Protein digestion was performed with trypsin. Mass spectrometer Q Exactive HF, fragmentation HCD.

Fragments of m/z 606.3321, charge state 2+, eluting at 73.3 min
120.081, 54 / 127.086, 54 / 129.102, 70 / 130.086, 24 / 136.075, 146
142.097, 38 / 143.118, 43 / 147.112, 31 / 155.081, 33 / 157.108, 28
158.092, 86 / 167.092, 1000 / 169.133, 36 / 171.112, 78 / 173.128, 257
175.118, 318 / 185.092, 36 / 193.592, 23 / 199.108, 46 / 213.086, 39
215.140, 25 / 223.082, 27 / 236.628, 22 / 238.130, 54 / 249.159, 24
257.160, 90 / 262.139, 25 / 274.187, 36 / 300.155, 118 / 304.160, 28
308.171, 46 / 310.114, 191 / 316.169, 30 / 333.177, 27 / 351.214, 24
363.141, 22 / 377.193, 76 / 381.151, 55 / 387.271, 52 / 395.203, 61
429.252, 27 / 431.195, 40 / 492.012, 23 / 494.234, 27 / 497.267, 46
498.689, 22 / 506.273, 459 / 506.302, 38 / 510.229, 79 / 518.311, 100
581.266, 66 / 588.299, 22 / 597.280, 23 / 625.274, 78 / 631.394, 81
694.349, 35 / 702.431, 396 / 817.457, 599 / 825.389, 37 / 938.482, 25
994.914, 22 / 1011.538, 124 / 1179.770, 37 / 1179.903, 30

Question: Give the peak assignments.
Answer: y1 175.118; y2 274.187; y3 387.271; y4 518.311; y5 631.394; y6 702.431; y7 817.457; y8 1011.538; y8++ 506.273; b3 395.203; b4 510.229; b5 581.266; b6 694.349; b7 825.389; b8 938.482; y1-H2O 157.108; y1-NH3 158.092; y2-NH3 257.160; y8-H2O++ 497.267; b3-H2O 377.193; a2 173.128; internal-DAI 300.155; internal-LH(cam) 308.171; internal-H(cam)D 310.114; internal-AIM 316.169; internal-H(cam)DA 381.151; internal-AIMI 429.252; internal-DAIM 431.195; internal-LH(cam)DA 494.234

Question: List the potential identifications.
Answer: SLH(cam)DAIMIVR
P(correct): 90%

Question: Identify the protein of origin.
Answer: T-complex protein 1 subunit eta (CCT7, Q99832), residues 388 to 397.